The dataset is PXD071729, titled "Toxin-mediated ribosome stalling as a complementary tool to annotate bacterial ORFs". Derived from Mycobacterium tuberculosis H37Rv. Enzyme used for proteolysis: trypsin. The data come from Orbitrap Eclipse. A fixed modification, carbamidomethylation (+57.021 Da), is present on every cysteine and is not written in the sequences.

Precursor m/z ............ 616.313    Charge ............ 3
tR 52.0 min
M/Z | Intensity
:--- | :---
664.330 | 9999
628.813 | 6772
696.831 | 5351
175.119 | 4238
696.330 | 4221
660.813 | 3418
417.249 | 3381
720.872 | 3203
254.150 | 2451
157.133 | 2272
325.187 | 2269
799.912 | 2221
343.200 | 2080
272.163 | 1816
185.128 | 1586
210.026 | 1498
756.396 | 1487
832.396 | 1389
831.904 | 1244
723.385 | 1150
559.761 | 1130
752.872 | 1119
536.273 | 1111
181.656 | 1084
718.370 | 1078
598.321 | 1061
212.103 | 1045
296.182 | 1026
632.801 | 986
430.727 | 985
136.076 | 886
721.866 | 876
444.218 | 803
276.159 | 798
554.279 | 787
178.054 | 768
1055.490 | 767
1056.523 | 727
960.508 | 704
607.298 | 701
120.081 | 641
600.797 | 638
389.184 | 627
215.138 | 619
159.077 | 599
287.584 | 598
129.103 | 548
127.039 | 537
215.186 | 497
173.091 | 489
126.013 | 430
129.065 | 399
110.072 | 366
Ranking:
1. LASAIAGGAPM(+15.99)YQRPGDR, probability 90%
PTMs: oxidation on M11; Monoisotopic mass: 1845.9156 Da; Backbone bonds with an ion: 7 of 17; Source protein: Probable fatty acid synthase Fas (Fatty acid synthetase) (fas, P95029); Residues: 3021-3038; Taxon: Mycobacterium tuberculosis; Order not shown by the fragments: L1-A2, G7-R14, P15-D17
Ion assignments:
  136.076 Y immonium
  157.133 a2
  175.119 y1
  185.128 b2
  254.150 b3-H2O
  272.163 b3
  325.187 b4-H2O
  343.200 b4
  444.218 y4
  559.761 y9-NH3 2+
  628.813 y12-CH4SO 2+
  660.813 y12 2+
  664.330 y13-CH4SO 2+
  696.330 y13 2+
  696.831 y13 2+ iso1
  720.872 y14-CH4SO 2+
  752.872 y14 2+
  799.912 y16-CH4SO 2+
  831.904 y16 2+